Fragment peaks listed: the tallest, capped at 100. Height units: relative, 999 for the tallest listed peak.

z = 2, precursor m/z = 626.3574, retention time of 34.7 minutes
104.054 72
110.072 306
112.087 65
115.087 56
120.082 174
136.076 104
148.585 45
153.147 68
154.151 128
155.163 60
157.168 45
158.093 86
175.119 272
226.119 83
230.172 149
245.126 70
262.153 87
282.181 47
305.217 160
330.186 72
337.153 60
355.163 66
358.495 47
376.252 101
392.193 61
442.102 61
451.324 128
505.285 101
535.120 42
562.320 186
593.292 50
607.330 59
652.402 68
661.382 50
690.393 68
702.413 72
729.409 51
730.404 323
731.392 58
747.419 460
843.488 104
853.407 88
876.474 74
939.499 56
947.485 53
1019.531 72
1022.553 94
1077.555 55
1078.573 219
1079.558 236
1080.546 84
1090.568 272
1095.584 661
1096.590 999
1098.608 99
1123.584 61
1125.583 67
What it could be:
#1 (tmtpro)-AEGPALFSR (prob. 99%)
Mass error: +4.7 ppm | Intensity explained: 36% | Bonds covered: 7 of 8 | Protein: Receptor-type tyrosine-protein phosphatase-like N (Ptprn, Q60673) | Species: Mus musculus | Neutral mass: 1250.700 Da | Order taken from the database: P4-A5
Identified fragments:
112.087 → R-17 immonium
120.082 → F immonium
158.093 → y1-17
175.119 → y1
226.119 → int. GPA
245.126 → y2-17
262.153 → y2
282.181 → int. PAL
305.217 → intact tag
355.163 → int. EGPA
376.252 → b1
392.193 → y3-17
505.285 → b2
562.320 → b3
690.393 → y6
702.413 → a5
729.409 → y7-18
730.404 → b5
747.419 → y7
843.488 → b6
876.474 → y8

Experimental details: This one is from Mus musculus. Experimental condition: material: medial prefrontal cortex. Proteins were digested with trypsin. The data come from Orbitrap Fusion Lumos.